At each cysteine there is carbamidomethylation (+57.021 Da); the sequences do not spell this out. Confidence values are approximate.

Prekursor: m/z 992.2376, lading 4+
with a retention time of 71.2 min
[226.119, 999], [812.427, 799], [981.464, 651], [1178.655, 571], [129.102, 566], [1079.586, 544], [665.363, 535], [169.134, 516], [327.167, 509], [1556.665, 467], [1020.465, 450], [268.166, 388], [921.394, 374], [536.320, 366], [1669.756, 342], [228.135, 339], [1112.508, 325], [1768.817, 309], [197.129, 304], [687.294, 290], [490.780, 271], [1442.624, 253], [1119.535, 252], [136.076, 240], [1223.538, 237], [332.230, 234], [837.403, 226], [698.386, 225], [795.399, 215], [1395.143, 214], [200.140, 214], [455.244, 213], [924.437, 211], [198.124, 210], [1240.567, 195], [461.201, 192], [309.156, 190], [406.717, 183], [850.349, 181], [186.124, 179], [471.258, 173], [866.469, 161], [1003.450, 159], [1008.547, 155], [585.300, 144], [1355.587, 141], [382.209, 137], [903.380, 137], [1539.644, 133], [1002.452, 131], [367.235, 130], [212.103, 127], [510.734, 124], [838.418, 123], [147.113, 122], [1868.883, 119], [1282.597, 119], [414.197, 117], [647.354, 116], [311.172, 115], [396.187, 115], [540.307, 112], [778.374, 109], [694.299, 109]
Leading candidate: AKDGVNLNPVAVPQTSSGEYAVVINSDQMGSGDEGFGKK (99%)
Modified residues: none; Calculated mass: 3964.9113 Da; Precursor error: +2.5 ppm; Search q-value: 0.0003; From protein: UPF0033 domain-containing protein (TDE_0677, Q73PW8); Position in protein: 71-109; Measured neutral mass: 3964.921 Da
Peaks accounted for:
mz,ion
147.113,y1
332.230,y3
536.320,y5
665.363,y6
924.437,y9
981.464,y10
1112.508,y11
1240.567,y12
414.197,y12+++
1355.587,y13
1442.624,y14
1556.665,y15
1669.756,y16
1768.817,y17
200.140,b2
471.258,b5
585.300,b6
698.386,b7
812.427,b8
406.717,b8++
455.244,b9++
1008.547,b10
1079.586,b11
1178.655,b12
129.102,y1-H2O
647.354,y6-H2O
1223.538,y12-NH3
1539.644,y15-NH3
795.399,b8-NH3
169.134,internal-PV-CO
186.124,internal-GK
197.129,internal-PV
198.124,internal-PQ-CO
212.103,internal-NP
226.119,internal-PQ
228.135,internal-NL
268.166,internal-PVA
309.156,internal-PQT-H2O
311.172,internal-NPV
327.167,internal-PQT
367.235,internal-PVAV
382.209,internal-NPVA
136.076,imm(Y)

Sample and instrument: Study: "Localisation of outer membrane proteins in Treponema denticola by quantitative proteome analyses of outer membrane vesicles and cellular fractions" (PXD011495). Organism: Treponema denticola ATCC 35405. Protease: trypsin. Acquired on Q Exactive with HCD.